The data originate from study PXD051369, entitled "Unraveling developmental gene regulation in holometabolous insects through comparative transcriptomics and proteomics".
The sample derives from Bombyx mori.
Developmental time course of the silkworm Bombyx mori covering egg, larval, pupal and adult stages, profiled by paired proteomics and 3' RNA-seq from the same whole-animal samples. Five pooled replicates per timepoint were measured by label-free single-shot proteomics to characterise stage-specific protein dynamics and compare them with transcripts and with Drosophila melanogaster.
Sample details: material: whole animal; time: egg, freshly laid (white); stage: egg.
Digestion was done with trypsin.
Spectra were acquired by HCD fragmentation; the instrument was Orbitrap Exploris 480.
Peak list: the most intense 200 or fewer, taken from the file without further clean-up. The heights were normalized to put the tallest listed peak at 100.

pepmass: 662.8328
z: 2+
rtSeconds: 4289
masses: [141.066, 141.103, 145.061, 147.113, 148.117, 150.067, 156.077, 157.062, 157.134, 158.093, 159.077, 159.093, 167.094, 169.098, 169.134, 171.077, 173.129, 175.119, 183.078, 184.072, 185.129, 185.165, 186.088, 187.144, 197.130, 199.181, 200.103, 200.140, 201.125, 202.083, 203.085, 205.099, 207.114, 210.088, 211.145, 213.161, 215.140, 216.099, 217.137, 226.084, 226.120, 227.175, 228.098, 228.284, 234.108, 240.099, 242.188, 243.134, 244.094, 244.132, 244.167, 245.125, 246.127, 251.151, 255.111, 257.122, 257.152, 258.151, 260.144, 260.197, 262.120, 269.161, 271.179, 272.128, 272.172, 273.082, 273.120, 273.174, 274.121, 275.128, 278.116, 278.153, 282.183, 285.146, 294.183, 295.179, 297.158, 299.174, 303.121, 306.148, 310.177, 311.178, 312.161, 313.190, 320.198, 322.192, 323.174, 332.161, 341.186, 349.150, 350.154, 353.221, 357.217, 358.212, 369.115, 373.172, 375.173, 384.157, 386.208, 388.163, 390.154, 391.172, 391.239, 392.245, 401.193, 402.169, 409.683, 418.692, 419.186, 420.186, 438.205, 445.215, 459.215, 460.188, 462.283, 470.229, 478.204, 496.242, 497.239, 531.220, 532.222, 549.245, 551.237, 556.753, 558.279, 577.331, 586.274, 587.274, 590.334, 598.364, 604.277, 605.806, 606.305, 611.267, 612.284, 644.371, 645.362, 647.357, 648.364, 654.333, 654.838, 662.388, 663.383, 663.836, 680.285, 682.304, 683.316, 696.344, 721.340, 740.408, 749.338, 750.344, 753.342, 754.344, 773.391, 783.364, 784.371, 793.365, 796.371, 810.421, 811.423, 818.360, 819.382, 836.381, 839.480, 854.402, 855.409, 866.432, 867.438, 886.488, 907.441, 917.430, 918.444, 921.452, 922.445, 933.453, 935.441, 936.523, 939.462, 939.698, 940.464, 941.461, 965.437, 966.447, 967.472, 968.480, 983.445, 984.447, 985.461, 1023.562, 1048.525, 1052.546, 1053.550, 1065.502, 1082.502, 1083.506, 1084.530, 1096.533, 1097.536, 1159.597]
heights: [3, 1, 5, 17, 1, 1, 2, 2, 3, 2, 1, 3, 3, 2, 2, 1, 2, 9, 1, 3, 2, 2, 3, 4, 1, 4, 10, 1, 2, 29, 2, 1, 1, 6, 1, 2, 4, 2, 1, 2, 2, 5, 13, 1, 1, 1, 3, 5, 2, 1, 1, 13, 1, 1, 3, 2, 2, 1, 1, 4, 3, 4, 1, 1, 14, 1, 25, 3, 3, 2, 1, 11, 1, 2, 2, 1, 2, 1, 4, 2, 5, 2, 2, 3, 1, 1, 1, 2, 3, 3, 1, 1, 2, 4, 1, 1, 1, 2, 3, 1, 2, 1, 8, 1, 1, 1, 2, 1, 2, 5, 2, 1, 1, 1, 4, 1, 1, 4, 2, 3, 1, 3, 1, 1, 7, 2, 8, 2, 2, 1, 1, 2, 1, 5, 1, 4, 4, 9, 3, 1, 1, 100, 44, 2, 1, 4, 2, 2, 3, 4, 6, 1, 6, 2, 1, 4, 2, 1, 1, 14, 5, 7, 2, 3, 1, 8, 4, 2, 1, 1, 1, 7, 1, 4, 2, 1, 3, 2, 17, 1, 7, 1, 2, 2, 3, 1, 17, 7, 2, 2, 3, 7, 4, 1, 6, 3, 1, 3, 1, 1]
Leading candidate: SGGAIEYGQAMLK
Certainty: almost certain, 99%
PTMs: none
Chemical formula: C57H93N15O19S
Monoisotopic mass: 1323.6493 Da
Precursor error: +1.3 ppm
Explained intensity: 27%
Backbone bonds with an ion: 10 of 12
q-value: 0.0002
Neutral mass: 1323.651 Da
Peak annotations:
m/z 147.113: y1 +K
m/z 260.197: y2 +L
m/z 391.239: y3 +M
m/z 590.334: y5 +QA
m/z 647.357: y6 +G
m/z 810.421: y7 +Y
m/z 939.462: y8 +E
m/z 1052.546: y9 +I
m/z 145.061: b2 +SG
m/z 202.083: b3 +G
m/z 273.120: b4 +A
m/z 386.208: b5 +I
m/z 242.188: y2-18
m/z 921.452: y8-18
m/z 184.072: b3-18
m/z 255.111: b4-18
m/z 497.239: b6-18
m/z 245.125: a4
m/z 358.212: a5
m/z 186.088: internal GGA
m/z 299.174: internal GGAI
m/z 349.150: internal YGQ
m/z 388.163: internal GQAM
m/z 420.186: internal YGQA
m/z 148.117: y1+i
m/z 203.085: b3+i
m/z 246.127: a4+i
m/z 274.121: b4+i
m/z 350.154: internal YGQ+i
m/z 392.245: y3+i
m/z 648.364: y6+i
m/z 811.423: y7+i
m/z 940.464: y8+i
m/z 941.461: y8+2i
m/z 1053.550: y9+i